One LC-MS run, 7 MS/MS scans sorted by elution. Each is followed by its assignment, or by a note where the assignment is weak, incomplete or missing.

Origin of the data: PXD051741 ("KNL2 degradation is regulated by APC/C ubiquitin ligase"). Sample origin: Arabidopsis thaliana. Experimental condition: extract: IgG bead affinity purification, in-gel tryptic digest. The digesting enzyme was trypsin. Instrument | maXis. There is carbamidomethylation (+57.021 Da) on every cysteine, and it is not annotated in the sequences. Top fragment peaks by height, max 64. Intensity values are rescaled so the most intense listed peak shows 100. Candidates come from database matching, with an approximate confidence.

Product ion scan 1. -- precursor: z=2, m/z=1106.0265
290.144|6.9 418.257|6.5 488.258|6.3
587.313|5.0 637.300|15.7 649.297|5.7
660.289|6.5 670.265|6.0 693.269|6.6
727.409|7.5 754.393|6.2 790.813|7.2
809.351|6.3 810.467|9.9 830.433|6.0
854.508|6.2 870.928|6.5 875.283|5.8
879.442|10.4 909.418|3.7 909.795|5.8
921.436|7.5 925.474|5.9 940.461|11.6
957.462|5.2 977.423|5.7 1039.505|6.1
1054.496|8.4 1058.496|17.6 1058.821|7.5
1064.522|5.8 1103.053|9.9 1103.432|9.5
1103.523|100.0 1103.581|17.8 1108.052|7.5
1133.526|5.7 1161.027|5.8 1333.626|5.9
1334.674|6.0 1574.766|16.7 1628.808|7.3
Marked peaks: 290.144 = y2 +DR | 637.300 = y5 +PSY | 921.436 = y8 +GQV | 1058.496 = y9 +H | 1054.496 = b10 | 1574.766 = b15 | 870.928 = b17-H2O²⁺
Shortlist: {"TAVYQYGGVDVHGQVPSYDR": "90%"}
Molecular formula: C98H143N27O32; Backbone bonds with an ion: 5 of 19; Neutral mass: 2210.038 Da

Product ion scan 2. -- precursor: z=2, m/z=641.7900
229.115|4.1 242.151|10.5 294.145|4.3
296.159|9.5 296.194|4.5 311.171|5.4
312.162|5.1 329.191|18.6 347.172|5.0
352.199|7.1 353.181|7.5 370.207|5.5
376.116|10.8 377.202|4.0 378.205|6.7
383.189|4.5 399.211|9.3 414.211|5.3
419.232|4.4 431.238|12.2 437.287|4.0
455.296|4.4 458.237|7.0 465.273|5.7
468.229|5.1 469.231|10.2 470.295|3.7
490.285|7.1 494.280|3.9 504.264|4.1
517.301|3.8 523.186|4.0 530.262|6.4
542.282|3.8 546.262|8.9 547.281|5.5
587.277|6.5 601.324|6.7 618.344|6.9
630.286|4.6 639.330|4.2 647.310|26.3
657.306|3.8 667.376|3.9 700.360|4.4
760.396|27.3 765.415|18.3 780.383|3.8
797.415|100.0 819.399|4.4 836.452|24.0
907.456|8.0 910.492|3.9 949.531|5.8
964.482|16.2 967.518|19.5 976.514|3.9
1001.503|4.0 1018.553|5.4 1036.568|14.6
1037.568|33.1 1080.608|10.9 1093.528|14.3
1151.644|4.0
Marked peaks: 431.238 = y3 +QQR | 546.262 = y4 +D | 647.310 = y5 +T | 760.396 = y6 +L | 907.456 = y7 +F | 964.482 = y8 +G | 1093.528 = y9 +E | 376.116 = b3 +(+42.01)-M(+15.99)EG | 523.186 = b4 +F | 414.211 = y3-NH3 | 630.286 = y5-NH3 | 419.232 = internal-GFLT
Shortlist: {"(+42.01)-M(+15.99)EGFLTDQQR": "99%"}
Molecular formula: C53H83N15O20S; Backbone bonds with an ion: 7 of 9; Neutral mass: 1281.565 Da

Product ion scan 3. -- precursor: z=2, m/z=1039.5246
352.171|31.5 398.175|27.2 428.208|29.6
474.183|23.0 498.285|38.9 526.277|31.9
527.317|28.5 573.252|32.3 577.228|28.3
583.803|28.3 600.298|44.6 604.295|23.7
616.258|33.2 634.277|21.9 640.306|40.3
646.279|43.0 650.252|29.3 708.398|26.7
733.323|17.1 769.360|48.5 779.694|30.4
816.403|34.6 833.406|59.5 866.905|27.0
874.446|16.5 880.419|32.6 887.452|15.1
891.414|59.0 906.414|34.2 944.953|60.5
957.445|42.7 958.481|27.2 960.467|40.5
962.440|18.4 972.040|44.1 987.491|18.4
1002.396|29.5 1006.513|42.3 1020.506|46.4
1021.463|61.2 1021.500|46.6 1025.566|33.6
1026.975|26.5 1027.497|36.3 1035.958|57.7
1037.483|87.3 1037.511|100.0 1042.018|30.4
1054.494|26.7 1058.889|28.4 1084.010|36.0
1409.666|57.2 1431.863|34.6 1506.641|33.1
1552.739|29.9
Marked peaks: 526.277 = y4 | 769.360 = y6 +QD | 906.414 = y7 +H | 1409.666 = y12 | 527.317 = b6 | 1025.566 = b12 | 708.398 = b9-H2O
Shortlist: {"ALGTALAAGIADFHQDVHDR": "90%"}
Molecular formula: C90H140N28O29; Backbone bonds with an ion: 6 of 19; Neutral mass: 2077.035 Da

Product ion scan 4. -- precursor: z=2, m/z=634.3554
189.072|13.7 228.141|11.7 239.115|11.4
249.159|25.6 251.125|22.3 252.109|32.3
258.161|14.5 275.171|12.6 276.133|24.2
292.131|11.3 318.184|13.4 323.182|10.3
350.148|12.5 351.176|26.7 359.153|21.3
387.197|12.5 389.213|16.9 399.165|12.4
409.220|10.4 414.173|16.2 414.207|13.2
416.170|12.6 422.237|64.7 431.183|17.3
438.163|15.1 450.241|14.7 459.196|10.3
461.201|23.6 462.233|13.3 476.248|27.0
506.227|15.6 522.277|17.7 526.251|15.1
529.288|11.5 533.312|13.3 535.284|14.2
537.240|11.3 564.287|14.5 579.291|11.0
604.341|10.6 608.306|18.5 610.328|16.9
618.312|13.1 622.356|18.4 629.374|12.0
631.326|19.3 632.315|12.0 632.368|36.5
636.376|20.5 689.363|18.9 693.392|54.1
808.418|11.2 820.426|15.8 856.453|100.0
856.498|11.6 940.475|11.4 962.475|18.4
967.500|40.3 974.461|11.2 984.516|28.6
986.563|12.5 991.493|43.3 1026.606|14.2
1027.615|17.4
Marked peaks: 275.171 = y2 +QK | 422.237 = y3 +F | 622.356 = y5 +SI | 693.392 = y6 +A | 856.453 = y7 +Y | 984.516 = y8 +Q | 604.341 = y5-H2O | 462.233 = internal-AVQY | 476.248 = internal-SIFQ
Shortlist: {"IAVQYASIFQK": "99%"}
Molecular formula: C60H94N14O16; Backbone bonds with an ion: 6 of 10; Neutral mass: 1266.696 Da

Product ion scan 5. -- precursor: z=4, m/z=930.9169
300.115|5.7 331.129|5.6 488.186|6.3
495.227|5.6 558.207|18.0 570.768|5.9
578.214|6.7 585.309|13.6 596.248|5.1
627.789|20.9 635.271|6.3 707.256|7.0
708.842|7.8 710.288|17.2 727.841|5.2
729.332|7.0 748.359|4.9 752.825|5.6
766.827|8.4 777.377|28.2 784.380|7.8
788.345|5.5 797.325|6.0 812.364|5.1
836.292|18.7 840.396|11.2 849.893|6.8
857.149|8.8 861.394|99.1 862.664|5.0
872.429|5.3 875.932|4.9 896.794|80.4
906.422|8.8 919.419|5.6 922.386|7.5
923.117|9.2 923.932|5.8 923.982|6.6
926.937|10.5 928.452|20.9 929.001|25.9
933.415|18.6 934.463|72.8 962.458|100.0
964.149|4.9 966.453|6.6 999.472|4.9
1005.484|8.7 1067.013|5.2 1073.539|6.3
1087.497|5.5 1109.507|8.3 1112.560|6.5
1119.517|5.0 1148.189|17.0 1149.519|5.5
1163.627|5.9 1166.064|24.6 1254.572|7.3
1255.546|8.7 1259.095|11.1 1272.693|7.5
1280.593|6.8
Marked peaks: 1067.013 = y19²⁺ | 1166.064 = y21²⁺ +PT | 1259.095 = y23²⁺ +GE | 906.422 = y25³⁺ +AE | 962.458 = y27³⁺ +PA | 1005.484 = y28³⁺ +E | 1148.189 = y32³⁺ | 861.394 = y32⁴⁺ | 578.214 = b5 | 707.256 = b6 +E | 836.292 = b7 +E | 558.207 = internal-PSDEE
Shortlist: {"DYPSDEEPAAEGEPTSILDEATHTNPADEHVVER": "60%"}
Neutral mass: 3719.638 Da

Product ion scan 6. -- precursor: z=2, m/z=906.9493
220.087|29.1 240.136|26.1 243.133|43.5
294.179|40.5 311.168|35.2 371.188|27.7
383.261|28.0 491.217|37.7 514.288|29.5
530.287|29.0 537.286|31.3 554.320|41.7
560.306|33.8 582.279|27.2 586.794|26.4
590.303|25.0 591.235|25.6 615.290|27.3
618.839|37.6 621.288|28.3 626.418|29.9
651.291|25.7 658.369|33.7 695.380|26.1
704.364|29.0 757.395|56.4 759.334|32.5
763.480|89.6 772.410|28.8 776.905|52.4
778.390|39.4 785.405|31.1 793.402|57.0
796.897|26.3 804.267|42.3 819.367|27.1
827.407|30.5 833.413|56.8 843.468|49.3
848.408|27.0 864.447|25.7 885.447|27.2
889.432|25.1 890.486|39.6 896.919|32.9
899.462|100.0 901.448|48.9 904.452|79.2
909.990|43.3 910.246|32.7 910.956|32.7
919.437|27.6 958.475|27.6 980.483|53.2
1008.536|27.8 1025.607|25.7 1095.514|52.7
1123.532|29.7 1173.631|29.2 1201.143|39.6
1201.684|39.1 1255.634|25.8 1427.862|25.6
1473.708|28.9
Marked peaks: 833.413 = b7 | 980.483 = b8 +F | 1095.514 = b9 +D
Shortlist: {"RVFISDDFDGELFPR": "60%"}
Neutral mass: 1811.884 Da

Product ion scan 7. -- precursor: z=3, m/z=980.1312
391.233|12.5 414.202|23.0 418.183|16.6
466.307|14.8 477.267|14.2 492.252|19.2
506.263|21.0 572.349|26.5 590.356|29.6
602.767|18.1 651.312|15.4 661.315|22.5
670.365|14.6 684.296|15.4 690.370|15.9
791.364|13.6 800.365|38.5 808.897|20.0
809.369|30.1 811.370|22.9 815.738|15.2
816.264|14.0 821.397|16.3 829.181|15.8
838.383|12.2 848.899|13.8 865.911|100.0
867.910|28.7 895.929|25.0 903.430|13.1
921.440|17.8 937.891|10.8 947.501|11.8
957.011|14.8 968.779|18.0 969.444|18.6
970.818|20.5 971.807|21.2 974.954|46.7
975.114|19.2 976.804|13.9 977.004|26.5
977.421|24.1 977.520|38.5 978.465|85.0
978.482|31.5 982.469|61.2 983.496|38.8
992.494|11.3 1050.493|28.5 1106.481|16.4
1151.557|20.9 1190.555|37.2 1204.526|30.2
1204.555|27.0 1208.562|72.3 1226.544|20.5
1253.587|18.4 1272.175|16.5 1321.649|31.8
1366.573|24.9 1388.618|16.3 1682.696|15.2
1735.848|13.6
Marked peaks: 391.233 = y3 +LMK | 921.440 = y7 | 1050.493 = y8 +E | 1151.557 = y9 +T | 1208.562 = y10 +G | 1321.649 = y11 +L | 661.315 = y11²⁺ | 867.910 = y15²⁺ | 811.370 = b7 | 1204.555 = b10 +VM(+15.99)F | 602.767 = b10²⁺ | 651.312 = b11²⁺ +P | 1388.618 = b12 +S | 809.369 = b14²⁺ +TQ | 865.911 = b15²⁺ +L | 903.430 = y7-H2O | 1190.555 = y10-H2O | 800.365 = b14-H2O²⁺
Shortlist: {"DNVPFHTVM(+15.99)FPSTQLGTEENWTLMK": "90%"}
Molecular formula: C131H196N32O41S2; Backbone bonds with an ion: 10 of 24; Neutral mass: 2937.372 Da